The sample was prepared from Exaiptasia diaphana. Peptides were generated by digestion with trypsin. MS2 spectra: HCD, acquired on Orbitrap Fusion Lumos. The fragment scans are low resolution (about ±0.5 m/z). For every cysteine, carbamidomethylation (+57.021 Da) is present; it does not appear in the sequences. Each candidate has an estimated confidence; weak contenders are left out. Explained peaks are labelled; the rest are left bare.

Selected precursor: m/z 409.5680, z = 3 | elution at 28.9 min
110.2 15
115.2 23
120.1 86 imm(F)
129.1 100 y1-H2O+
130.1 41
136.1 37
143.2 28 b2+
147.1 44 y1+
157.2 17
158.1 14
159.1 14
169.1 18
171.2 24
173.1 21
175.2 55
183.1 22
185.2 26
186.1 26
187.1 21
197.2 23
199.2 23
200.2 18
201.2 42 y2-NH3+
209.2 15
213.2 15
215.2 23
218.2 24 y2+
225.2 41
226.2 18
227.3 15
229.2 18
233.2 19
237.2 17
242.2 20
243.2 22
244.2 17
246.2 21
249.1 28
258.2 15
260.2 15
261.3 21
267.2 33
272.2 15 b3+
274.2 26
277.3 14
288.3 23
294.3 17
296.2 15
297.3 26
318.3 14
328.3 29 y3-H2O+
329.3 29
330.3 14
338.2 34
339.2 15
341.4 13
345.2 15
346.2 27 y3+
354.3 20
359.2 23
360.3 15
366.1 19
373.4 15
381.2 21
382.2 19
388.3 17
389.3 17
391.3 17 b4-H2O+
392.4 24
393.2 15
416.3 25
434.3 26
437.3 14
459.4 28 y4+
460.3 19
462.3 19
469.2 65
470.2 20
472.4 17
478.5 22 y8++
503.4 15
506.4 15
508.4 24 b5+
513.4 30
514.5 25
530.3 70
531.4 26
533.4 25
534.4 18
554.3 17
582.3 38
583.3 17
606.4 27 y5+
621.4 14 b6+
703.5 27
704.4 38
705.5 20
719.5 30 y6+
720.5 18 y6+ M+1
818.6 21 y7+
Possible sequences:
1. AAEHVLFIQAK	confident
PTMs: none | Mass error: +0.2 ppm | Bond coverage: 9 of 10 | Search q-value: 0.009 | Precursor neutral mass: 1225.682 Da | Order not fixed by the main ion series: none